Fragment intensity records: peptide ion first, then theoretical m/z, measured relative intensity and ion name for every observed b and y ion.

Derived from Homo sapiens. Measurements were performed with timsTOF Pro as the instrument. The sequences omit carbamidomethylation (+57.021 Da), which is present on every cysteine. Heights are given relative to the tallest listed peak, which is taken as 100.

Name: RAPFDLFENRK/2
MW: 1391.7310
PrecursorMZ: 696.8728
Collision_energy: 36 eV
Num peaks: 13
228.146 7 b(2)
417.257 39 y(3)
472.267 40 b(4)
546.299 45 y(4)
587.294 100 b(5)
693.368 39 y(5)
700.378 20 b(6)
806.452 85 y(6)
847.446 37 b(7)
976.489 43 b(8)
1068.547 32 y(8)
1090.532 32 b(9)
1236.637 34 y(10)

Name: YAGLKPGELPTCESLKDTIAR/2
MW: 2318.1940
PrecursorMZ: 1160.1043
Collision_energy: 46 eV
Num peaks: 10
292.129 64 b(3)
359.240 58 y(3)
405.213 100 b(4)
460.288 56 y(4)
533.308 100 b(5)
575.315 49 y(5)
630.361 48 b(6)
903.526 47 y(8)
929.509 65 b(9)
1503.784 56 y(13)

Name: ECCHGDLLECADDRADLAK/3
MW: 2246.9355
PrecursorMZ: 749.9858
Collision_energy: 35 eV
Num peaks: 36
218.150 77 y(2)
290.081 80 b(2)
331.234 58 y(3)
337.203 100 y(6)²⁺
380.113 47 b(6)²⁺
394.717 52 y(7)²⁺
446.261 44 y(4)
450.111 74 b(3)
493.197 29 b(8)²⁺
517.298 40 y(5)
557.718 62 b(9)²⁺
567.764 56 y(10)²⁺
587.170 47 b(4)
632.285 16 y(11)²⁺
637.734 17 b(10)²⁺
644.192 38 b(5)
673.399 45 y(6)
688.827 30 y(12)²⁺
745.369 50 y(13)²⁺
759.219 82 b(6)
788.426 50 y(7)
802.883 44 y(14)²⁺
831.394 71 y(15)²⁺
872.303 38 b(7)
899.923 39 y(16)²⁺
901.848 37 b(15)²⁺
903.453 41 y(8)
959.362 60 b(16)²⁺
974.490 57 y(9)
979.938 17 y(17)²⁺
985.387 27 b(8)
1015.904 10 b(17)²⁺
1051.422 49 b(18)²⁺
1114.429 32 b(9)
1134.521 33 y(10)
1263.563 17 y(11)

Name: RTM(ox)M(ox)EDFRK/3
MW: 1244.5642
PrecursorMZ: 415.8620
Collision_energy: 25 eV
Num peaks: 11
258.156 15 b(2)
283.158 76 y(4)²⁺
303.214 45 y(2)
405.191 70 b(3)
421.197 48 y(6)²⁺
450.282 79 y(3)
550.237 37 b(8)²⁺
552.227 64 b(4)
565.309 71 y(4)
694.352 100 y(5)
796.296 30 b(6)

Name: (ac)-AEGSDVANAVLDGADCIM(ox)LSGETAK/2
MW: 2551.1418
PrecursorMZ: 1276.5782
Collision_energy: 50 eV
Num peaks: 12
319.198 92 y(3)
502.178 72 b(5)
505.262 48 y(5)
592.294 70 y(6)
601.246 100 b(6)
672.284 25 b(7)
786.326 49 b(8)
852.413 53 y(8)
857.364 49 b(9)
956.432 29 b(10)
1069.516 47 b(11)
1368.613 53 y(13)